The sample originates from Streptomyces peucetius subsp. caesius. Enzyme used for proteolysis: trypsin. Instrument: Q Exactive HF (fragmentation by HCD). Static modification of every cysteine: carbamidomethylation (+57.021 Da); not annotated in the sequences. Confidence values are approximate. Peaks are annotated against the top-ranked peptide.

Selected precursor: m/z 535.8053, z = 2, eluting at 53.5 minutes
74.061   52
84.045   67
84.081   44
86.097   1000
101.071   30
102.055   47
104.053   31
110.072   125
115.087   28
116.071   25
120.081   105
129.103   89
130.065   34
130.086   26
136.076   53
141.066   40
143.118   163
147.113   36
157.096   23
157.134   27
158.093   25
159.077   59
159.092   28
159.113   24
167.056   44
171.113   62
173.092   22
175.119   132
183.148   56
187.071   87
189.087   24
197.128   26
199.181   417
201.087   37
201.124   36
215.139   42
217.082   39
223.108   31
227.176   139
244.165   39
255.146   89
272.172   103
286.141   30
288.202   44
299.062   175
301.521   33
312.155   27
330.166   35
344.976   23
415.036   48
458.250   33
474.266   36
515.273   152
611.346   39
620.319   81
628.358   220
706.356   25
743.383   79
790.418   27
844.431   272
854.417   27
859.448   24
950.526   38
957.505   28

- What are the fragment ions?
  y1 +R at 175.12; y2 +P at 272.17; y3 +W at 458.25; y4 +G at 515.27; y5 +L at 628.36; y6 +D at 743.38; y7 +T at 844.43; b2 +LL at 227.18; y1-NH3 at 158.09; y2-NH3 at 255.15; a2 at 199.18; int LG-CO at 143.12; int LG at 171.11; int TD-CO at 189.09; int LT-H2O at 197.13; int LT at 215.14; int TD at 217.08; int DLG at 286.14; int LTD-H2O at 312.16; int LTD at 330.17; imm. T at 74.06; imm. L/I at 86.10; imm. W at 159.09

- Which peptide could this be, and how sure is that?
  LLTDLGWPR
Assignment confidence: near certain, 99%

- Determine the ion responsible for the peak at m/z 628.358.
  The peak at m/z 628.358 is the ion y5, which here means the last 5 residues (LGWPR), charge 1+.

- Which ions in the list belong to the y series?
  y1, y2, y3, y4, y5, y6 and y7.